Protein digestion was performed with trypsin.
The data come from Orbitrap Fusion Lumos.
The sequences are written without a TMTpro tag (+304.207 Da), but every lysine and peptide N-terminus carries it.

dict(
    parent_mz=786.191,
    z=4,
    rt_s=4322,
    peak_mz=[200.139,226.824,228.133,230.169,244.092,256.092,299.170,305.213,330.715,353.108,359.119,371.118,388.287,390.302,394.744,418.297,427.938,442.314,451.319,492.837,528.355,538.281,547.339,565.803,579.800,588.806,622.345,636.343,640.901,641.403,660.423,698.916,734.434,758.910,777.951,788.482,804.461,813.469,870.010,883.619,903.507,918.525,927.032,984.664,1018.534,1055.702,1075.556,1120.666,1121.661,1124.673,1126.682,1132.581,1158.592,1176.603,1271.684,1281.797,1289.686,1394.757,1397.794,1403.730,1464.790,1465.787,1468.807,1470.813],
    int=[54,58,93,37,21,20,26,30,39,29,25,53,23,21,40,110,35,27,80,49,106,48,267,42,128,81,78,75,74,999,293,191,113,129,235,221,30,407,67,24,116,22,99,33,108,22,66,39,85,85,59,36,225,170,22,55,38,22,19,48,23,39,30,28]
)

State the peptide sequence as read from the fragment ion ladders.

Since the precursor at m/z 786.191 has charge 4+, its neutral mass is 3140.735 Da.

Beginning at water plus a proton (19.018), read the y ions from the C-terminus:
y1 451.319: +432.301 = K(+304.21)
y2 883.619: +432.300 = K(+304.21)
y3 984.664: +101.045 = T
y4 1055.702: +71.038 = A
y6 1281.797: +226.095 = a gap consistent with E + P
Interval from the last y ion to the full peptide (MH+): 1859.95 = residues left unassigned

b series (read from the N-terminus; start 1.007, a proton):
b1 418.297: +417.290 = L/I with the terminal +304.21
b2 547.339: +129.042 = E
b3 660.423: +113.084 = L/I
b4 788.482: +128.059 = Q
b5 903.507: +115.025 = D
b6 1018.534: +115.027 = D
b7 1075.556: +57.022 = G
b8 1176.603: +101.047 = T
b9 1289.686: +113.083 = L/I
b10 1403.730: +114.044 = N

Joining the ladders at b 1403.730 and y 1281.797: 457.22 = residues left unassigned

These steps get as far as LELQDDGTLN[457.22 Da][226.095 Da]ATKK, leaving the gaps open. L = Leu or Ile.

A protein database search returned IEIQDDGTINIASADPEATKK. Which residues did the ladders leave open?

The gap of 457.22 is IASAD, calculated 457.217.
The gap of 226.095 is PE, calculated 226.095.
Calculated mass 3140.739 Da; observed 3140.735 Da.

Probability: 99%
Marked peaks: {"200.139": "int IN-CO", "228.133": "int IN", "244.092": "int QD", "299.170": "int NIA", "305.213": "whole tag", "359.119": "int QDD", "390.302": "a1", "418.297": "b1", "427.938": "y6^3+", "442.314": "y2^2+", "451.319": "y1", "492.837": "y3^2+", "528.355": "y4^2+", "547.339": "b2", "641.403": "y6^2+", "660.423": "b3", "698.916": "y7^2+", "734.434": "y8^2+", "777.951": "y9^2+", "788.482": "b4", "804.461": "y10-H2O^2+", "813.469": "y10^2+", "870.010": "y11^2+", "883.619": "y2", "903.507": "b5", "918.525": "y12-NH3^2+", "927.032": "y12^2+", "984.664": "y3", "1018.534": "b6", "1055.702": "y4", "1075.556": "b7", "1158.592": "b8-H2O", "1176.603": "b8", "1271.684": "b9-H2O", "1281.797": "y6", "1289.686": "b9", "1403.730": "b10"}